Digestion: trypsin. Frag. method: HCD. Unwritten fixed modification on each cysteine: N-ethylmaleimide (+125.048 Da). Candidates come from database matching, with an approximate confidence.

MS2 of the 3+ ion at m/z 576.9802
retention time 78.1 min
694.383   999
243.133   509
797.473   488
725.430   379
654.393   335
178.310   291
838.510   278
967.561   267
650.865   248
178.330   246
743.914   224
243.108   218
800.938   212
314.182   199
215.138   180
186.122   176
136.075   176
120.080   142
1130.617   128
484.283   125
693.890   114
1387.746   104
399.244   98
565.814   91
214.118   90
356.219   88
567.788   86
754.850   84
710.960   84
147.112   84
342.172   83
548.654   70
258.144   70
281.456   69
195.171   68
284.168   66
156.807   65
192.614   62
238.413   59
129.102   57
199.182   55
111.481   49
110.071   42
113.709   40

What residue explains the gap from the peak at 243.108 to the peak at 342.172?
The gap amounts to 99.064; the matching residue is valine (V) at residue mass 99.068.

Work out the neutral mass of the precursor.
1727.919 Da, the result of (m/z minus 1.00728) times 3.

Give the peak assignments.
694.383	y13(2+)
243.133	int. EL
725.430	y7
654.393	y6
838.510	y8
967.561	y9
650.865	y12(2+)
743.914	y14(2+)
243.108	b3
800.938	y15(2+)
314.182	a4
215.138	int. EL-28
186.122	int. NV-28
136.075	immonium Y
1130.617	y10
484.283	y4
1387.746	y13
565.814	y10(2+)
214.118	int. NV
147.112	y1
342.172	b4
258.144	int. SGL
284.168	y2
129.102	y1-18
110.071	immonium H

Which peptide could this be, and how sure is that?
#1 GANVSGLYELAGIVTHK (prob. 99%)

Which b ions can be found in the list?
b3 and b4.

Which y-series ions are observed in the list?
y1, y2, y4, y6, y7, y8, y9, y10, y12, y13, y14 and y15.

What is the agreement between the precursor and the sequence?
m/z calculated: 576.9808. Resulting error: -1.1 ppm.